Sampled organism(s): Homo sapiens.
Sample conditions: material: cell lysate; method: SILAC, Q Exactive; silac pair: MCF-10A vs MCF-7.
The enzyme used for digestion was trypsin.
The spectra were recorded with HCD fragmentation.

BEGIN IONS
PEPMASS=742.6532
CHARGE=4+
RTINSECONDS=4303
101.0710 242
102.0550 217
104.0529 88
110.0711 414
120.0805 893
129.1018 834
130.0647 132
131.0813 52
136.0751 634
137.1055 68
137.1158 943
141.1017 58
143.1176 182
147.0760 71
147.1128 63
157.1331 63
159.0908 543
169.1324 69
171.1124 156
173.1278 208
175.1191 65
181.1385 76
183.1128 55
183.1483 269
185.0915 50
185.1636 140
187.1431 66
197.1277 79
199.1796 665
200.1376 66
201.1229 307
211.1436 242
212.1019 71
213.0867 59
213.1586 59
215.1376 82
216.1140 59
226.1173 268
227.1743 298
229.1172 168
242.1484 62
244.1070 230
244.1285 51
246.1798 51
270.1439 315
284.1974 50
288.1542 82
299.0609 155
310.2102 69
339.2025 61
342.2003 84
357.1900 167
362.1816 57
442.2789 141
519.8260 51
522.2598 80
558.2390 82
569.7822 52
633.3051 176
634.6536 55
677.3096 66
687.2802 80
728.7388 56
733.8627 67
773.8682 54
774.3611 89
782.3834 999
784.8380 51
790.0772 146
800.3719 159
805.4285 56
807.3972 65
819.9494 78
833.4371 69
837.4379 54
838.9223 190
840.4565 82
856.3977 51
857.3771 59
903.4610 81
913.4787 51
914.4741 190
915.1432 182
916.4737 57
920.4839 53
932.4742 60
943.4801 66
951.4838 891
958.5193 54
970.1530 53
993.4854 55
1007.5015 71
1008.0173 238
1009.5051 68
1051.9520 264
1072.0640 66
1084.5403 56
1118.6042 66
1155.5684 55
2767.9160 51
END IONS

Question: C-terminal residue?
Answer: Arginine (R)

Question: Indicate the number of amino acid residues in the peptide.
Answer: 25 amino acid residues.

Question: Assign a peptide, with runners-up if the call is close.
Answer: LLGWIQNKLPQLPITNFSRDWQSGR, very strong

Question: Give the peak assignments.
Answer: 101.0710: imm Q; 120.0805: imm F; 159.0908: imm W; 175.1191: y1; 199.1796: a2; 227.1743: b2; 284.1974: b3; 339.2025: internal LPQ; 357.1900: internal LGW; 633.3051: y5; 634.6536: y16+++; 677.3096: y11++; 733.8627: y12++; 773.8682: y13-NH3++; 782.3834: y13++; 833.4371: y21+++; 838.9223: y14++; 914.4741: y23+++; 951.4838: y16++; 1008.0173: y17++; 1072.0640: y18++

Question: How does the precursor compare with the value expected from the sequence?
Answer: Theory gives m/z 742.6543; the error is then -1.4 ppm.

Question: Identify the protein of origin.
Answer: Filamin-A (FLNA, P21333), residues 172 to 196.

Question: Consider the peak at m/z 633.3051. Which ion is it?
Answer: It is y5 at m/z 633.3051: the last 5 residues (WQSGR), charge 1+.

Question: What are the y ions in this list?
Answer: y1, y5, y11, y12, y13, y14, y16, y17, y18, y21 and y23.